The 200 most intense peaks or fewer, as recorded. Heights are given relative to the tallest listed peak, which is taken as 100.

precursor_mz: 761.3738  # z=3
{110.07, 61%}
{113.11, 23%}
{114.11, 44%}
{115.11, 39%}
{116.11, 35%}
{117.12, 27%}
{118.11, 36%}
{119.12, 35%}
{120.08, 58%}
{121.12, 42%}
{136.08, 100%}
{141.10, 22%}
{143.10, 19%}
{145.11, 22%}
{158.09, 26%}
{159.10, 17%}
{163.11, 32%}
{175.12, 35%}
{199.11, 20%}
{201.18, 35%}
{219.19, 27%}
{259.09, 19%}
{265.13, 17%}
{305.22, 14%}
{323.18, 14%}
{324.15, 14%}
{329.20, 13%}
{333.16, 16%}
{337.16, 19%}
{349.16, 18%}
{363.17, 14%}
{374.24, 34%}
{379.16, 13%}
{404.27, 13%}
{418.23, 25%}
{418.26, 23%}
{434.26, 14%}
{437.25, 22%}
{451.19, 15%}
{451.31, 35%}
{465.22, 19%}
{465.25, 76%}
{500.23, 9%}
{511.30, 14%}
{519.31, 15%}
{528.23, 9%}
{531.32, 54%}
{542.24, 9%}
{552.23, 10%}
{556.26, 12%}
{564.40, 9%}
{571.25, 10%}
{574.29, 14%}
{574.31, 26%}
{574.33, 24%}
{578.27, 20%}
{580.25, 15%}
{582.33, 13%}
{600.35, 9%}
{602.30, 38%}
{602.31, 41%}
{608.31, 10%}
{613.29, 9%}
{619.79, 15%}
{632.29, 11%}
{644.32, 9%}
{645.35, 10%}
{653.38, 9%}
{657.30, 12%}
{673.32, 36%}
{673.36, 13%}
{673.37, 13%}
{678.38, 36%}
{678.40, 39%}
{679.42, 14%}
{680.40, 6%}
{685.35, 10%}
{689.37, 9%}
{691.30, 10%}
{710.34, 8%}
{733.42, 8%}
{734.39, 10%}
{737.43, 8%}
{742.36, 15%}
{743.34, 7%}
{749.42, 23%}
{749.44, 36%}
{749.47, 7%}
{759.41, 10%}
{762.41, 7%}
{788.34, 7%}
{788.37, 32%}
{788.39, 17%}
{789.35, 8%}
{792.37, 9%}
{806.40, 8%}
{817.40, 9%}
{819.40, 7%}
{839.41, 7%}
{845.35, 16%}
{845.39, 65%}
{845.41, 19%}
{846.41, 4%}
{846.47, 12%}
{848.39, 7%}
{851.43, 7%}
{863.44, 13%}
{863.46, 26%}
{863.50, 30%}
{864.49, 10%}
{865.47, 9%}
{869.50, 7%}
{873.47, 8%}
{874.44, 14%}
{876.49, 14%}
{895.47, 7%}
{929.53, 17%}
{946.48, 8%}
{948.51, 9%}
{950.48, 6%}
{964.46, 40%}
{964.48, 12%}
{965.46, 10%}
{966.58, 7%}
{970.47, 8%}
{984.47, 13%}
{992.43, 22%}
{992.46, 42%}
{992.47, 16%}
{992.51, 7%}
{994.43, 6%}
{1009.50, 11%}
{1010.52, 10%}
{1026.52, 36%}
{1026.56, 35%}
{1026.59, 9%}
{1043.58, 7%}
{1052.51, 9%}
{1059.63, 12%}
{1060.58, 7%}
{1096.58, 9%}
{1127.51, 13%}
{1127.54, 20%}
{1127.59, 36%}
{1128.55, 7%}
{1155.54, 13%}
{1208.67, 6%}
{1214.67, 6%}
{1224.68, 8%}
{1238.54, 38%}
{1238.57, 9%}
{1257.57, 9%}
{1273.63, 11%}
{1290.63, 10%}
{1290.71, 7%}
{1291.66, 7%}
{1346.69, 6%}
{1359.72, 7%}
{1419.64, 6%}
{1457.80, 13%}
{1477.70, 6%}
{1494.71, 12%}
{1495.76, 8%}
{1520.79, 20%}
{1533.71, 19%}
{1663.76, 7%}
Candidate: [+304.2054]-C[+57.0215]HAN[+0.9840]GFYTYNAFITAAR
Posterior probability: 95%
Molecular formula: C96[13C]7H148N27[15N]O29S
Mass error: +4.5 ppm
Backbone bonds with an ion: 14 of 16
Measured neutral mass: 2281.100 Da
Assignments: 136.08: immonium Y, 465.25: b1, 845.39: b5, 110.07: immonium H, 531.32: y5, 114.11: tag reporter, 992.46: b6, 115.11: tag reporter, 678.40: y6, 602.30: b2, 1238.54: b8-18, 749.44: y7, 118.11: tag reporter, 1127.59: y10, 1026.52: y9, 119.12: tag reporter, 175.12: y1, 116.11: tag reporter, 788.37: b4, 117.12: tag reporter, 158.09: y1-17, 574.31: a2, 863.46: y8, 418.23: y4, 113.11: tag reporter, 437.25: a1, 578.27: b7^2, 1533.71: b10, 159.10: y3^2, 333.16: int NAF, 619.79: b8-18^2, 379.16: int TYN, 1155.54: b7, 1494.71: y13, 1009.50: y9-17, 1273.63: y11-17, 645.35: a3, 1290.63: y11, 817.40: a5, 1663.76: y15-17, 1419.64: b9, 1477.70: y13-17

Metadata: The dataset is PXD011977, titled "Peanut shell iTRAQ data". organism=Arachis hypogaea. Sample conditions: run type: fraction series; material: shell; extract: high-pH reversed-phase peptide fraction; itraq channels: mixed treatment conditions. Digestion of the proteins employed trypsin. Analysis was carried out on TripleTOF 5600.